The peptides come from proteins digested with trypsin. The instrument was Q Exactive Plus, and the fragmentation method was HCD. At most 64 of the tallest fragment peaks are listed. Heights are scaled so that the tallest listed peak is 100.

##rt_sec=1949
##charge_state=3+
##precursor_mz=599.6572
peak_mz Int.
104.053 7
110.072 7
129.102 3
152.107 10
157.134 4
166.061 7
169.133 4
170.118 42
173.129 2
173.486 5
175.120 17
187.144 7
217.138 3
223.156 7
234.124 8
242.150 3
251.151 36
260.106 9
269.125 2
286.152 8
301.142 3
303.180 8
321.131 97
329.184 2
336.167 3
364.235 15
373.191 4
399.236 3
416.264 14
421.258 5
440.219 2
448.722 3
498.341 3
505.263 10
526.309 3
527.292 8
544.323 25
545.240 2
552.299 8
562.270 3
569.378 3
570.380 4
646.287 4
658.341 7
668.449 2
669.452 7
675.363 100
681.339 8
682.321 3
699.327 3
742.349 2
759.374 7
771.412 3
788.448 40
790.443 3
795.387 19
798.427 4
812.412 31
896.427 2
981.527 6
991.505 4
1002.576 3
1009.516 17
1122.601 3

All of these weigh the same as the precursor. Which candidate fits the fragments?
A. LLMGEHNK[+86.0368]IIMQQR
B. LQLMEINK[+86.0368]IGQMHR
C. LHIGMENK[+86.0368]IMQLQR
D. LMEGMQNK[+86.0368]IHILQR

LHIGMENK[+86.0368]IMQLQR, candidate C.

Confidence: good
Fragment annotation: 175.120 y1; 303.180 y2; 416.264 y3; 544.323 y4; 675.363 y5; 788.448 y6; 1002.576 y7; 251.151 b2; 364.235 b3; 421.258 b4; 552.299 b5; 681.339 b6; 795.387 b7; 1009.516 b8; 505.263 b8^2; 1122.601 b9; 286.152 y2-NH3; 399.236 y3-NH3; 526.309 y4-H2O; 527.292 y4-NH3; 658.341 y5-NH3; 991.505 b8-H2O; 223.156 a2; 981.527 a8; 242.150 internal QL; 260.106 internal MQ; 329.184 internal NK[+86.0368]; 373.191 internal IMQ; 104.053 immonium M; 110.072 immonium H